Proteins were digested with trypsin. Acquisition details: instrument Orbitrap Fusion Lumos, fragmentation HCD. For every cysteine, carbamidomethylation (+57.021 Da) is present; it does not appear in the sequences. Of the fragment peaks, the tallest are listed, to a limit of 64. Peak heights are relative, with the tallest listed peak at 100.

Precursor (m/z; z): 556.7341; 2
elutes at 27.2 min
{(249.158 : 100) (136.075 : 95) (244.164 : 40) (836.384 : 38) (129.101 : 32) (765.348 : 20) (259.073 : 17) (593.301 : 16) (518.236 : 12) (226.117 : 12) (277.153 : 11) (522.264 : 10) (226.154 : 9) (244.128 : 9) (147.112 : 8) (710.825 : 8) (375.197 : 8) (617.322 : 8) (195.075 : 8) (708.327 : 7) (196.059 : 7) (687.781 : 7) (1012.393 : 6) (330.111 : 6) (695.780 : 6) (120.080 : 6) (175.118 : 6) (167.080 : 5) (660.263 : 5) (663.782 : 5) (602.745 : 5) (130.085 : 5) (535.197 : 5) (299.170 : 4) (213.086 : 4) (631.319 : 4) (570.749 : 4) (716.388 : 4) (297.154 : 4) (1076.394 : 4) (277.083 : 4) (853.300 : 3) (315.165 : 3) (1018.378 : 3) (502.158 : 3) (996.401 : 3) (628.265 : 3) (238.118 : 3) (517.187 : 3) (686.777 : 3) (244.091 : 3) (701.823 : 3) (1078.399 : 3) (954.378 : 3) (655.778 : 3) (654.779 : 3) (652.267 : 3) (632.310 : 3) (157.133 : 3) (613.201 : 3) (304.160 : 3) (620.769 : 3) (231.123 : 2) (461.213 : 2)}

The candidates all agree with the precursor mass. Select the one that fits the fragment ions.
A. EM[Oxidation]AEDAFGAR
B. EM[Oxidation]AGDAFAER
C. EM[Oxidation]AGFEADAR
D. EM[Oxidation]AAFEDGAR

Option B, EM[Oxidation]AGDAFAER.

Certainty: confident
Assignments:
175.118 y1
304.160 y2
375.197 y3
522.264 y4
593.301 y5
297.154 y5²⁺
708.327 y6
765.348 y7
836.384 y8
277.083 b2
213.086 b2-CH4SO
259.073 b2-H2O
330.111 b3-H2O
502.158 b5-H2O
244.091 internal AGD
120.080 imm. F